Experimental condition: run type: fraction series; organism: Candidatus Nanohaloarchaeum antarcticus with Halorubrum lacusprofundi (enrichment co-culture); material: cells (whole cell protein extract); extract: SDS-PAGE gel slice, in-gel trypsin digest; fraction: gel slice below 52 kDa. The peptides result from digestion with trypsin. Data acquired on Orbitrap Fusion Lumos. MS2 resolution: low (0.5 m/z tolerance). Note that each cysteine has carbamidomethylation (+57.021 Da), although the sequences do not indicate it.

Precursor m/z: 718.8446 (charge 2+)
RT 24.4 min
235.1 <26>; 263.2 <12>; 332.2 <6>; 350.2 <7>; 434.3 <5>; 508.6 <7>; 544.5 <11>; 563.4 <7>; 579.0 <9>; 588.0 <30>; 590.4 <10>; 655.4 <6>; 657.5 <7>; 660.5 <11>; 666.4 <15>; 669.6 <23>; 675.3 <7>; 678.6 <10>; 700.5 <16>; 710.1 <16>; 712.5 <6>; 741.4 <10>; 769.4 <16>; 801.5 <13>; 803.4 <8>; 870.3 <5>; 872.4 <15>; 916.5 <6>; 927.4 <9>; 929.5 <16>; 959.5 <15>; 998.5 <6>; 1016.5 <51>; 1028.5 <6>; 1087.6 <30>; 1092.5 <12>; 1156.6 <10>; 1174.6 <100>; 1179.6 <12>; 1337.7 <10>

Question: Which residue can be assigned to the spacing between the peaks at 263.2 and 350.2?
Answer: The peaks are 87.0 apart, matching serine (S) with residue mass 87.0.

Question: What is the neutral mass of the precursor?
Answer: 1435.675 Da, where the mass equals 2 times (m/z − 1.00728).

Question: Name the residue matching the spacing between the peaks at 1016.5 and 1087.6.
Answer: The gap is 71.1, which matches alanine (A), residue mass 71.0.

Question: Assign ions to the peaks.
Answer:
ion	m/z
y3	434.3
y4	563.4
y5	700.5
y6	801.5
y7	872.4
y8	959.5
y9	1016.5
y10	1087.6
y10^2	544.5
y11	1174.6
y11^2	588.0
y12	1337.7
y12^2	669.6
b2	263.2
b3	350.2
y9-H2O	998.5
y11-H2O	1156.6
y11-H2O^2	579.0
y12-H2O^2	660.5
b3-H2O	332.2
a2	235.1
prec-H2O^2	710.1

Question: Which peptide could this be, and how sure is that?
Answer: VYSAGSATHEWTK [0.99]

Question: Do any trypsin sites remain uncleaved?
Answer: No, none.

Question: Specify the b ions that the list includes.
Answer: b2 and b3.

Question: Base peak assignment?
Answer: The ion y11 gives the peak at m/z 1174.6; it corresponds to the last 11 residues (SAGSATHEWTK), charge 1+.